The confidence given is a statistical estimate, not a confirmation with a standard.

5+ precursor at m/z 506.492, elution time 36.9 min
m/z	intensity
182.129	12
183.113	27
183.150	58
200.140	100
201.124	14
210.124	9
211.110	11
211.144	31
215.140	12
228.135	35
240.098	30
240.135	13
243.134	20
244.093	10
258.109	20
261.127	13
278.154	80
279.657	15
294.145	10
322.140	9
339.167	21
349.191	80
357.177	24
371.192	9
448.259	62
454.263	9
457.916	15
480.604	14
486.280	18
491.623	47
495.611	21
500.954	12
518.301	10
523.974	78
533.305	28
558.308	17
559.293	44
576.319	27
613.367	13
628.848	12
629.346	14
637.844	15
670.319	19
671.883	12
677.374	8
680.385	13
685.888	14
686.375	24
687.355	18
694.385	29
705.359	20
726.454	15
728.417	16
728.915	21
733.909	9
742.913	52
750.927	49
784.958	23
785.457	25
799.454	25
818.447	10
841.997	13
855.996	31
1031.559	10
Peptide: INEKKISSMKDLLPILEQVAKM [99%]
Theoretical neutral mass: 2527.4118 Da
Backbone bonds with an ion: 15 of 21
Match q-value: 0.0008
Peptide ends: one end was not made by the enzyme
Residues whose order the peaks leave open: I1-N2, S7-M9, K10-D11, K21-M22
Ion assignments: y2+ 278.154, y3+ 349.191, y4+ 448.259, y5+ 576.319, y6+ 705.359, y7+ 818.447, b2+ 228.135, b3+ 357.177, b5+ 613.367, b6+ 726.454, b9+ 1031.559, b11++ 637.844, b12++ 694.385, b13++ 750.927, b13+++ 500.954, b14++ 799.454, b14+++ 533.305, b15++ 855.996, y2-NH3+ 261.127, y5-NH3+ 559.293, y6-H2O+ 687.355, b2-H2O+ 210.124, b2-NH3+ 211.110, b3-H2O+ 339.167, a2+ 200.140, internal IS-H2O 183.113, internal LP-CO 183.150, internal IS 201.124, internal LP 211.144, internal LE-CO 215.140, internal EQ-H2O 240.098, internal LE 243.134, internal NE 244.093, internal EQ 258.109, internal LEQ 371.192

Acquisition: Sample origin: Nitrospira moscoviensis. Sample details: strain: M-1; genome: NZ_CP011801.1; material: cells; medium: NOB mineral salts medium with nitrite; setting: membrane bioreactor, steady state; extract: membrane protein fraction (DDM solubilised). Protease: chymotrypsin. Recorded on Q Exactive.